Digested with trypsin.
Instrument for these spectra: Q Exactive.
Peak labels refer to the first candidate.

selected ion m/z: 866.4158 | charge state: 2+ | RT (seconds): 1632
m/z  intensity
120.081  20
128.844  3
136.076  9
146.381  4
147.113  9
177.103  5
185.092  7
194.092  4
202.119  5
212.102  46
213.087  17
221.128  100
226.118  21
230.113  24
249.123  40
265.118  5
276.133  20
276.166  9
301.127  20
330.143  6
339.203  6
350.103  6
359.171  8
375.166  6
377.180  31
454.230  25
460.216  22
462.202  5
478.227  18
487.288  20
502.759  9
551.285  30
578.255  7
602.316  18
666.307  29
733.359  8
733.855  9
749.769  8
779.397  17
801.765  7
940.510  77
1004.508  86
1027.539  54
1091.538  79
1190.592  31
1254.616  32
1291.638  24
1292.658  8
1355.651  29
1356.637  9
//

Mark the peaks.
y1 147.113
y5 551.285
y6 666.307
y7 779.397
y8(2+) 454.230
y9 1004.508
y9(2+) 502.759
y10 1091.538
y12 1355.651
b2 249.123
b3 377.180
b4 478.227
y5-CH4SO 487.288
y6-CH4SO 602.316
y9-CH4SO 940.510
y10-CH4SO 1027.539
y13-H2O(2+) 733.359
b3-H2O 359.171
b4-H2O 460.216
a2 221.128
int SP 185.092
int QT-CO 202.119
int QT-H2O 212.102
int PQ 226.118
int QT 230.113
int TY 265.118
int FQ 276.133
int PQI 339.203
int DSM[+15.9949] 350.103
imm F 120.081
imm Y 136.076
y13-H2O(2+) 13C 733.855

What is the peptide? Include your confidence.
TFQTYSPQIDSM[+15.9949]AVK
Confidence: 99%

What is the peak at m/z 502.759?
m/z 502.759 corresponds to y9(2+), i.e. the last 9 residues (PQIDSMAVK), charge 2+.

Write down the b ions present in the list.
b2, b3 and b4.